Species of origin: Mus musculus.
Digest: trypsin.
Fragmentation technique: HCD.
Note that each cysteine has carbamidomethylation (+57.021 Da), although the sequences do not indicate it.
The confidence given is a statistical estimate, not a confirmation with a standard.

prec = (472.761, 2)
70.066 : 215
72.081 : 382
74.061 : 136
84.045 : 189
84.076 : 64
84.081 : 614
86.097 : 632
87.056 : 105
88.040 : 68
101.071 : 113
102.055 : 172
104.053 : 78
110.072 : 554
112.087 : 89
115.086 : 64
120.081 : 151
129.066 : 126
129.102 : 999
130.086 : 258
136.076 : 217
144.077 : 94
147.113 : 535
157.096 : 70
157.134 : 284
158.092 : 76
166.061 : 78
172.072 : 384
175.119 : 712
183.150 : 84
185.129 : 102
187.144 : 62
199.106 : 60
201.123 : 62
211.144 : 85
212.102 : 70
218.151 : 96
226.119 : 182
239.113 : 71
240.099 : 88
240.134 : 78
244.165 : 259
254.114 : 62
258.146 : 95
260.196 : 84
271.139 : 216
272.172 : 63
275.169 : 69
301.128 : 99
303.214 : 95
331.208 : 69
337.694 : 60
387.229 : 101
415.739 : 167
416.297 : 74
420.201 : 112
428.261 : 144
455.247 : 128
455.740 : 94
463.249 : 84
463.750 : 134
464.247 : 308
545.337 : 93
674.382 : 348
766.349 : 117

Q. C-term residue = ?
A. Arginine (R).

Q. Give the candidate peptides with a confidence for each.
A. NGVEEIKR [high, 99%]

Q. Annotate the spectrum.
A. immonium V (72.081) | immonium E-H2O (84.045) | immonium K-NH3 (84.081) | immonium L/I (86.097) | a1 (87.056) | immonium E (102.055) | immonium R-NH3 (112.087) | a2 (144.077) | y1-NH3 (158.092) | b2 (172.072) | y1 (175.119) | b3-NH3 (254.114) | b3 (271.139) | y2 (303.214) | y5++ (337.694) | y6++ (387.229) | y7++ (415.739) | y3 (416.297) | p-H2O++ (463.750) | p-NH3++ (464.247) | y4 (545.337) | y5 (674.382)

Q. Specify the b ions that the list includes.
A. b2 and b3.